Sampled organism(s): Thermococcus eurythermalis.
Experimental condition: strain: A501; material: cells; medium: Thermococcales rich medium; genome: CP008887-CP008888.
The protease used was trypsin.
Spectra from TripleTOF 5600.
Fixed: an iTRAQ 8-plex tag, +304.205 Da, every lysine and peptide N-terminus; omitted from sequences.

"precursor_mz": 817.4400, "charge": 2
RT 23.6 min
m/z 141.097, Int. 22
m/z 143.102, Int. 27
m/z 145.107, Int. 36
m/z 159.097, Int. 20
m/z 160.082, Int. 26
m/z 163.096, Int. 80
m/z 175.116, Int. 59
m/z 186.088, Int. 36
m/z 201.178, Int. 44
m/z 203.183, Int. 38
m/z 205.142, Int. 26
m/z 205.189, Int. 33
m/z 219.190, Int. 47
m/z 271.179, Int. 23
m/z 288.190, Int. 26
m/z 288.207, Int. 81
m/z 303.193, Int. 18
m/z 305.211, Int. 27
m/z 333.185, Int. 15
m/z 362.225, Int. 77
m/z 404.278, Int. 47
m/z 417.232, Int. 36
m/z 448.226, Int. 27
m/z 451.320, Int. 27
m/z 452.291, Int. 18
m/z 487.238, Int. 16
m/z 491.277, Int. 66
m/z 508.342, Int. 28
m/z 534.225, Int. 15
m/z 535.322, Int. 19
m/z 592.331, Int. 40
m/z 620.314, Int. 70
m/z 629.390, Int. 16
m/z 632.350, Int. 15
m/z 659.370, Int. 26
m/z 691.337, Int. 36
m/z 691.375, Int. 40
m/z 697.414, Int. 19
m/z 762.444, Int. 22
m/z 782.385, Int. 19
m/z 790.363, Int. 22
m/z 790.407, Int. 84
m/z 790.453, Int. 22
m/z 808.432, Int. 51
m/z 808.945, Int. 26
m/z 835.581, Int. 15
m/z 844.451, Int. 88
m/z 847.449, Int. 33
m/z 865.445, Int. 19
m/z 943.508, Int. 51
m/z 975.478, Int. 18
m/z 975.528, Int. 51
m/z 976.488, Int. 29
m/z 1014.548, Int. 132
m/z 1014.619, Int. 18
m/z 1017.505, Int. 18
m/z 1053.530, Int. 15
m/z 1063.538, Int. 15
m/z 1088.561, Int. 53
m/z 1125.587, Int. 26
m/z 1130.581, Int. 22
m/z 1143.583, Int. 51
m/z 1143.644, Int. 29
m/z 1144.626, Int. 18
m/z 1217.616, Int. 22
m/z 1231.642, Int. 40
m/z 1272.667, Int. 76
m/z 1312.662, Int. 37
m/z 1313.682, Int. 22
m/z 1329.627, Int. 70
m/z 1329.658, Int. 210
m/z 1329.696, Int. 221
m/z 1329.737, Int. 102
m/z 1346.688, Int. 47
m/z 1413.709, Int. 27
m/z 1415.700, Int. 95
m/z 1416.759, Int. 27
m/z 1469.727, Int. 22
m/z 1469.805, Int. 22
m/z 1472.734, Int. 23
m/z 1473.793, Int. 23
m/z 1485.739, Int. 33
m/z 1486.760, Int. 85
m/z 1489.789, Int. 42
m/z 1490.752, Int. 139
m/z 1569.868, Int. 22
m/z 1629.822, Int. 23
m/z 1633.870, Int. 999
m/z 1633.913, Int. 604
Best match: GEEAVGQIEEIR 90%
Mass error: +1.8 ppm | Matched intensity: 41% | Bonds covered: 10 of 11 | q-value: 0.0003 | Measured neutral mass: 1632.865 Da | Order not fixed by the main ion series: I8-E9
Ion assignments: 175.116: y1 | 271.179: y2-NH3 | 288.207: y2 | 305.211: whole tag | 491.277: b2 | 592.331: a3 | 620.314: b3 | 659.370: y5 | 808.432: prec-H2O^2+ | 844.451: y7 | 847.449: b6 | 943.508: y8 | 1014.548: y9 | 1125.587: y10-H2O | 1143.583: y10 | 1217.616: b9 | 1272.667: y11 | 1329.658: b10-NH3 | 1346.688: b10 | 1633.870: prec